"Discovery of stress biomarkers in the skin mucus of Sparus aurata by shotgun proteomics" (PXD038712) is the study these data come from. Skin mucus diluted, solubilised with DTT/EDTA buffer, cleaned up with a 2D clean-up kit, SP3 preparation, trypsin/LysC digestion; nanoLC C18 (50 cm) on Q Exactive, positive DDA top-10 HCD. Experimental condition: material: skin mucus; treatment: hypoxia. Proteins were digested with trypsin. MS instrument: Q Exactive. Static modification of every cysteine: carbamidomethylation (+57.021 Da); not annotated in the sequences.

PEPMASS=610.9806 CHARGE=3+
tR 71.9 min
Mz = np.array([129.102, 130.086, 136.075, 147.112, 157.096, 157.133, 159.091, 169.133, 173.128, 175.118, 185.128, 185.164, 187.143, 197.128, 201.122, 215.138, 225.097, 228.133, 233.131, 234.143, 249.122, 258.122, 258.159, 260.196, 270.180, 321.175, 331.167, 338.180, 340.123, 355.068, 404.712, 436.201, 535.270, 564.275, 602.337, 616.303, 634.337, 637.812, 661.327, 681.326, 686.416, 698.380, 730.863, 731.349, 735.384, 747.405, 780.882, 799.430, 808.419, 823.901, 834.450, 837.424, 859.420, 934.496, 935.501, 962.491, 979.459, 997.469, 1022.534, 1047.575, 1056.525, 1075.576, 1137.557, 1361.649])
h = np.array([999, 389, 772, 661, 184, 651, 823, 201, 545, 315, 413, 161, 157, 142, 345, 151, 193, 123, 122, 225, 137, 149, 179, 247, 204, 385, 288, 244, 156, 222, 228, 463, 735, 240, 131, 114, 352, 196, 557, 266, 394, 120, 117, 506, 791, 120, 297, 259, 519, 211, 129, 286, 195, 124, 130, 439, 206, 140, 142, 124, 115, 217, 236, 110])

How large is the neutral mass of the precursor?
Applying (m/z − 1.00728) × 3 yields 1829.920 Da.

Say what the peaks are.
147.11 -> y1 +K, 234.14 -> y2 +S, 321.18 -> y3 +S, 436.20 -> y4 +D, 535.27 -> y5 +V, 634.34 -> y6 +V, 735.38 -> y7 +T, 834.45 -> y8 +V, 935.50 -> y9 +T, 1022.53 -> y10 +S, 1137.56 -> y11 +D, 637.81 -> y12 2+ +H, 1361.65 -> y13 +S, 681.33 -> y13 2+, 730.86 -> y14 2+ +V, 823.90 -> y15 2+ +W, 859.42 -> y16 2+ +A, 185.13 -> b2 +LA, 997.47 -> b9, 129.10 -> y1-H2O, 130.09 -> y1-NH3, 979.46 -> b9-H2O, 157.13 -> a2, 173.13 -> TV-CO internal, 201.12 -> TV internal, 225.10 -> SH internal, 258.12 -> AW internal, 340.12 -> SHD internal, 159.09 -> imm. W

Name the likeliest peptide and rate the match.
* LAWVSHDSTVTVVDSSK, probability 99%